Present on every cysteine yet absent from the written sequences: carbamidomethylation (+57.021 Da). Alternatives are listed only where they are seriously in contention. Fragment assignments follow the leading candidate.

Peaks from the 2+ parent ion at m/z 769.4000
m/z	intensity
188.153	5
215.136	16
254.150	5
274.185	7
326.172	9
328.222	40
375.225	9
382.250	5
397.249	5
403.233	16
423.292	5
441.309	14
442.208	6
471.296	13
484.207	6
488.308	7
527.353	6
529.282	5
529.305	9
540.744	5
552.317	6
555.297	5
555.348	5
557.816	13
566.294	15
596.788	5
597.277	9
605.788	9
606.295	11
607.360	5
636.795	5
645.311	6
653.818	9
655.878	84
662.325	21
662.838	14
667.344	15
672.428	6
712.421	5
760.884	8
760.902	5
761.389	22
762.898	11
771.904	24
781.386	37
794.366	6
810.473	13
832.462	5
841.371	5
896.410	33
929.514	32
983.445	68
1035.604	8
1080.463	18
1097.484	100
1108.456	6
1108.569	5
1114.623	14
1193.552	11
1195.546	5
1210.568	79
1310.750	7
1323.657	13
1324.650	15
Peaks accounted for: 215.136 (b2), 274.185 (y2), 328.222 (b3), 403.233 (y3), 423.292 (b4-H2O), 441.309 (b4), 527.353 (a5), 540.744 (y9-NH3^2), 555.348 (b5), 566.294 (y4), 596.788 (y10-H2O^2), 597.277 (y10-NH3^2), 605.788 (y10^2), 606.295 (y10^2 isotope), 653.818 (y11-NH3^2), 662.325 (y11^2), 667.344 (y5), 760.884 (p-NH3^2), 781.386 (y6), 896.410 (y7), 983.445 (y8), 1080.463 (y9-NH3), 1097.484 (y9), 1193.552 (y10-NH3), 1210.568 (y10), 1323.657 (y11), 1324.650 (y11 isotope)
Best candidate: TLILNSDNTYEVR
How sure: 99%
Monoisotopic mass: 1536.7784 Da; Precursor error: +4.6 ppm; Observed mass: 1536.785 Da; Peptide ends: one end was not made by the enzyme; Order not fixed by the main ion series: T1-L2, V12-R13

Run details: The sample was sourced from Adineta vaga. The peptides come from proteins digested with trypsin. Instrument for these spectra: timsTOF Pro.